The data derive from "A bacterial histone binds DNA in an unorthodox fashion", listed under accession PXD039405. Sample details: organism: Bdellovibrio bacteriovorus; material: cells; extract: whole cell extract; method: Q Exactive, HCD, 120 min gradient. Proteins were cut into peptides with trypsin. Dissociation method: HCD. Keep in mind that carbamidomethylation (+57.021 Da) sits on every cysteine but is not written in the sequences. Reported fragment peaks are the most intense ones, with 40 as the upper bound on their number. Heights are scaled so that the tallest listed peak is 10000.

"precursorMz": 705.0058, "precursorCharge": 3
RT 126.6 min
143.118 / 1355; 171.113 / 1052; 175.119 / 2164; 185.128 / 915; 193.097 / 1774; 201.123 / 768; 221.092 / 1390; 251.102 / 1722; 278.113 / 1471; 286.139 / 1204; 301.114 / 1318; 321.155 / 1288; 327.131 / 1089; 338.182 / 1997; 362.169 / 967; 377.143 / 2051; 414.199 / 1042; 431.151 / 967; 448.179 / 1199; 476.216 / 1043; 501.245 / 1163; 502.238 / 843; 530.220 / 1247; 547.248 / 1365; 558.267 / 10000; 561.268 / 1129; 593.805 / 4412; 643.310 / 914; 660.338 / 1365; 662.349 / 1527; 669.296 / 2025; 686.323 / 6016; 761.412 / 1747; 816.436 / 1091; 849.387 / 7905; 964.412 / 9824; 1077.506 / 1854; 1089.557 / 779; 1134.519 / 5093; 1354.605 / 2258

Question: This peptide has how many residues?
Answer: Peptide length = 18 residues.

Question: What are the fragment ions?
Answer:
ion	m/z
y1	175.119
y2	338.182
y3	501.245
y4	558.267
y5	686.323
y6	849.387
y7	964.412
y8	1077.506
y9	1134.519
y11	1354.605
b2	185.128
b4	414.199
b5	561.268
b6	660.338
y2-NH3	321.155
y5-NH3	669.296
b6-NH3	643.310
internal GL-CO	143.118
internal GL	171.113
internal GY-CO	193.097
internal GY	221.092
internal GYG	278.113
internal GLD	286.139
internal AND	301.114
internal DFV	362.169
internal NDF	377.143
internal NDFV	476.216

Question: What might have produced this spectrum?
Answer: IANDFVVGYGLDYQGYYR, very high, 99%

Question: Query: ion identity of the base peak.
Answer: The peak at m/z 558.267 belongs to y4, i.e. the last 4 residues (GYYR), charge 1+.

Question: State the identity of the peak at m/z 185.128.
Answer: The annotation at m/z 185.128 is b2, which stands for the first 2 residues (IA), charge 1+.